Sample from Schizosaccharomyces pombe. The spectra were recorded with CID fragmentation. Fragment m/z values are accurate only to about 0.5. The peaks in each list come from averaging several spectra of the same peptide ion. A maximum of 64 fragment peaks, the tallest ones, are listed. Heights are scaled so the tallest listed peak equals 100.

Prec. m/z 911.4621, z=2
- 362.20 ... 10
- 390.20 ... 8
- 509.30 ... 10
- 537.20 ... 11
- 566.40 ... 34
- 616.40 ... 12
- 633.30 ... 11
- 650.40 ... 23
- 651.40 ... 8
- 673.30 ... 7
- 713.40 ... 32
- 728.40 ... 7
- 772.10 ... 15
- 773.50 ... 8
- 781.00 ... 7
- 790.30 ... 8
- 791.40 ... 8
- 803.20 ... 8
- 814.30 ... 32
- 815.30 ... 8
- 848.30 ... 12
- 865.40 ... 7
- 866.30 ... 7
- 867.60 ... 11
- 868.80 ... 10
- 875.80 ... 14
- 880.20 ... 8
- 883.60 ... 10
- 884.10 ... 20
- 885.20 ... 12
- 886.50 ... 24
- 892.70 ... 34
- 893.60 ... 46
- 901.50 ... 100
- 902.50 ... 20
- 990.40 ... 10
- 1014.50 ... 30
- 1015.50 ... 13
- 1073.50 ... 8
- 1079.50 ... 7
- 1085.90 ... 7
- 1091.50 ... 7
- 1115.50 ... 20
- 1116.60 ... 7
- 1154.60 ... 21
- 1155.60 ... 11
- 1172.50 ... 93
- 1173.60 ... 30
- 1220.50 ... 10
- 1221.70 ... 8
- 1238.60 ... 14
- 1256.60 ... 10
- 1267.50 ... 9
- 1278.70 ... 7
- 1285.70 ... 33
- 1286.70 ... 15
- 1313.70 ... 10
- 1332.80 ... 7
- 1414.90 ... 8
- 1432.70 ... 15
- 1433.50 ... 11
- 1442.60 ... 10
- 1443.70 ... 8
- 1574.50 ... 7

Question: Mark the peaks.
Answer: [(509.30, "y4"), (566.40, "y5"), (713.40, "y6"), (814.30, "y7"), (901.50, "y8"), (1014.50, "y9"), (1115.50, "y10"), (1172.50, "y11"), (1285.70, "y12"), (1432.70, "y13"), (781.00, "y14^2+"), (390.20, "b3"), (537.20, "b4"), (650.40, "b5"), (1256.60, "b11"), (1313.70, "b12"), (1154.60, "y11-H2O"), (1414.90, "y13-H2O"), (772.10, "y14-H2O^2+"), (633.30, "b5-NH3"), (790.30, "b7-H2O"), (990.40, "b9-H2O"), (1091.50, "b10-H2O"), (1238.60, "b11-H2O"), (1442.60, "b13-H2O"), (362.20, "y3 or a3"), (651.40, "b5 iso1"), (815.30, "y7 iso1"), (1015.50, "y9 iso1"), (1116.60, "y10 iso1"), (1155.60, "y11-H2O iso1"), (1173.60, "y11 iso1"), (1286.70, "y12 iso1"), (1433.50, "y13 iso1")]

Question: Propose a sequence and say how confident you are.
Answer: FNQFLGTLSTFGFNTK, 0.99

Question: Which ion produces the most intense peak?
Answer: The signal at m/z 901.50 corresponds to y8, namely the last 8 residues (STFGFNTK), charge 1+.

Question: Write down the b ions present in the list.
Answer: b3, b4, b5, b11 and b12.

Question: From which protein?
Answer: L-2-aminoadipate reductase (lys1, P40976), residues 1281 to 1296.